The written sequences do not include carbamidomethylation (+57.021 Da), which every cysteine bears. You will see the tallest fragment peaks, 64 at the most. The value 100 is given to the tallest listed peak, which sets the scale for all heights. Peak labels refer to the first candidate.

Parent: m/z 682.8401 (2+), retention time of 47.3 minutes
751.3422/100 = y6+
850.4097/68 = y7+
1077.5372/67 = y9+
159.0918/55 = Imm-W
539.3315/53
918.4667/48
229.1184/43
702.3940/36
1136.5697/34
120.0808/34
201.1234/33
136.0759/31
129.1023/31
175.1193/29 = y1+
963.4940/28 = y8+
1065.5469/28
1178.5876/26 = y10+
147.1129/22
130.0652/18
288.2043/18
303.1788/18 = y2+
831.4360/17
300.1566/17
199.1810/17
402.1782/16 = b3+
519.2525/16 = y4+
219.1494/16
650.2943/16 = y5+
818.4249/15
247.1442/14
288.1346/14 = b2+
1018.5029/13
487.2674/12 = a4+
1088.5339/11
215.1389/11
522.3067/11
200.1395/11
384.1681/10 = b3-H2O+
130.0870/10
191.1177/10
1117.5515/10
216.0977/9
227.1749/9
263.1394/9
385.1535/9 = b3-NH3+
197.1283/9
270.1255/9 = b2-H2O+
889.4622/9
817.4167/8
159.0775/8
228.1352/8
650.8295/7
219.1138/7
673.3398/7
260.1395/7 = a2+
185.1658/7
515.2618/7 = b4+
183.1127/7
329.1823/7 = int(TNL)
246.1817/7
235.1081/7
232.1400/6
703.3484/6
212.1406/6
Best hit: WTNLVTMSEQR (confident)
Mass error: +7.5 ppm | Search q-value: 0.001 | Residues the ladder does not order: S8-E9

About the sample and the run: Proteins were cut into peptides with trypsin. What were the spectra measured on? Orbitrap Fusion Lumos.